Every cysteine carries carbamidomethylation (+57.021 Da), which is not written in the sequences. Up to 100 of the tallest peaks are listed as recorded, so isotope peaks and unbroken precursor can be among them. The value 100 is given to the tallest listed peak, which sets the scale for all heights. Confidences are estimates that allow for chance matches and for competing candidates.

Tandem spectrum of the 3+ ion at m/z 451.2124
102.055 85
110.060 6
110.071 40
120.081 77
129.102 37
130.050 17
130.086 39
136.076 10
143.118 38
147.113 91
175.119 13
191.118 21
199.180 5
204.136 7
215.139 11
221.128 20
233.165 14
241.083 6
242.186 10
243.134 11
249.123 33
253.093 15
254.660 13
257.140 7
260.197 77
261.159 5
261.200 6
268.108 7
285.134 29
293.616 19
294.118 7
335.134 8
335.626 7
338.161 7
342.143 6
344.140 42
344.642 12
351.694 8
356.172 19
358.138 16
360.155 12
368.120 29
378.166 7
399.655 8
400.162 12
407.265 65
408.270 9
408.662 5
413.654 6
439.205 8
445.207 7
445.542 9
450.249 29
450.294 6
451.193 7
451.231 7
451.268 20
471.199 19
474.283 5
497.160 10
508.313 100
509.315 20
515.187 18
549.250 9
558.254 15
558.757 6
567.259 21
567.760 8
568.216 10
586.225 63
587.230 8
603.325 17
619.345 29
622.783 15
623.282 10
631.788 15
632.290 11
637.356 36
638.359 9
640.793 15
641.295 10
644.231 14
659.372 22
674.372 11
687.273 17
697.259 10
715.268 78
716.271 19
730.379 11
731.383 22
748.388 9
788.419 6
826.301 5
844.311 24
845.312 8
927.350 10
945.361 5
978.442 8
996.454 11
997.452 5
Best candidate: AFHDN(deam)EETFLK
Reliability: 0.99
Error: +4.6 ppm | Neutral mass: 1350.615 Da | Order not shown by the fragments: none
Matched peaks: imm. E at 102.055 | imm. H at 110.071 | imm. F at 120.081 | y1-H2O at 129.102 | y1-NH3 at 130.086 | y1 at 147.113 | a2 at 191.118 | y3^2 at 204.136 | internal-TF-CO at 221.128 | internal-FL-CO at 233.165 | y2-H2O at 242.186 | internal-TF at 249.123 | internal-HD at 253.093 | y4^2 at 254.660 | internal-FH-CO at 257.140 | y2 at 260.197 | internal-FL at 261.159 | y2 iso1 at 261.200 | internal-FH at 285.134 | b5^2 at 293.616 | b5^2 iso1 at 294.118 | b3-H2O at 338.161 | b3 at 356.172 | b6^2 at 358.138 | internal-ETF-H2O at 360.155 | internal-HDN(deam) at 368.120 | internal-ETF at 378.166 | internal-FHD at 400.162 | y3 at 407.265 | y3 iso1 at 408.270 | b7-H2O^2 at 413.654 | precursor-H2O^3 at 445.207 | precursor-H2O^3 iso1 at 445.542 | b4 at 471.199 | internal-HDN(deam)E at 497.160 | y4 at 508.313 | y4 iso1 at 509.315 | internal-FHDN(deam) at 515.187 | y9-H2O^2 at 558.254 | y9-H2O^2 iso1 at 558.757 | y9^2 at 567.259 | y9^2 iso1 at 567.760 | b5-H2O at 568.216 | b5 at 586.225 | b5 iso1 at 587.230 | y5-H2O at 619.345 | y10-H2O^2 at 631.788 | y10-H2O^2 iso1 at 632.290 | y5 at 637.356 | y5 iso1 at 638.359 | y10^2 at 640.793 | y10^2 iso1 at 641.295 | a6 at 687.273 | b6-H2O at 697.259 | b6 at 715.268 | b6 iso1 at 716.271 | y6-H2O at 748.388 | b7-H2O at 826.301 | b7 at 844.311 | b7 iso1 at 845.312 | b8-H2O at 927.350 | b8 at 945.361 | y8-H2O at 978.442 | y8 at 996.454 | y8 iso1 at 997.452

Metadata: In terms of species, the sample is from Homo sapiens. Experimental condition: clinical group: histologically normal; time: adult; material: lung; extract: basic reversed-phase peptide fractionation; method: basic reversed-phase fractionation, LTQ Orbitrap Velos; fraction: 21. Fragmented using HCD.